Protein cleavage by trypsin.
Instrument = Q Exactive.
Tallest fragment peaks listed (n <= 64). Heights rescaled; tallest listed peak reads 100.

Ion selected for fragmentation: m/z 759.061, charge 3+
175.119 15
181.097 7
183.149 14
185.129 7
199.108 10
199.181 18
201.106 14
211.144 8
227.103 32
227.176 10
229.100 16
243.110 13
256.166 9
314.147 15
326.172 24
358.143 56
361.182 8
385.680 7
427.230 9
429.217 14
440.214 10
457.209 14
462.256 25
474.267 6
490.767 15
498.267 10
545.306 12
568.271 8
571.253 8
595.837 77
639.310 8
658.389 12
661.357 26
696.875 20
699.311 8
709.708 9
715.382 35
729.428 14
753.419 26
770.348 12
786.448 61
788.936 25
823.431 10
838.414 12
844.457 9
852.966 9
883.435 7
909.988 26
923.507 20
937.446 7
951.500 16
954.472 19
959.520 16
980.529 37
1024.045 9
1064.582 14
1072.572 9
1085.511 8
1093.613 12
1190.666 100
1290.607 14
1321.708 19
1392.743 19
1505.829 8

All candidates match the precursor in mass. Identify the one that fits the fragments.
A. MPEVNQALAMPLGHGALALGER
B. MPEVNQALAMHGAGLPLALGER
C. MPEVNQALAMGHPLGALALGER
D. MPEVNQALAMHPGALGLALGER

A, peptide MPEVNQALAMPLGHGALALGER.

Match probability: 0.99
Fragment matches: 175.119 [y1], 361.182 [y3], 181.097 [y3(2+)], 474.267 [y4], 545.306 [y5], 658.389 [y6], 729.428 [y7], 786.448 [y8], 923.507 [y9], 462.256 [y9(2+)], 980.529 [y10], 490.767 [y10(2+)], 1093.613 [y11], 1190.666 [y12], 595.837 [y12(2+)], 1321.708 [y13], 661.357 [y13(2+)], 1392.743 [y14], 696.875 [y14(2+)], 1505.829 [y15], 753.419 [y15(2+)], 788.936 [y16(2+)], 852.966 [y17(2+)], 909.988 [y18(2+)], 959.520 [y19(2+)], 1024.045 [y20(2+)], 1072.572 [y21(2+)], 715.382 [y21(3+)], 229.100 [b2], 358.143 [b3], 457.209 [b4], 571.253 [b5], 699.311 [b6], 770.348 [b7], 883.435 [b8], 954.472 [b9], 1085.511 [b10], 844.457 [y17-NH3(2+)], 937.446 [b9-NH3], 201.106 [a2], 429.217 [a4], 183.149 [internal-PL-CO], 185.129 [internal-AL], 199.108 [internal-PE-CO], 211.144 [internal-PL], 227.103 [internal-PE], 243.110 [internal-NQ], 256.166 [internal-ALA], 314.147 [internal-NQA], 326.172 [internal-PEV], 427.230 [internal-NQAL], 440.214 [internal-PEVN], 568.271 [internal-PEVNQ], 639.310 [internal-PEVNQA]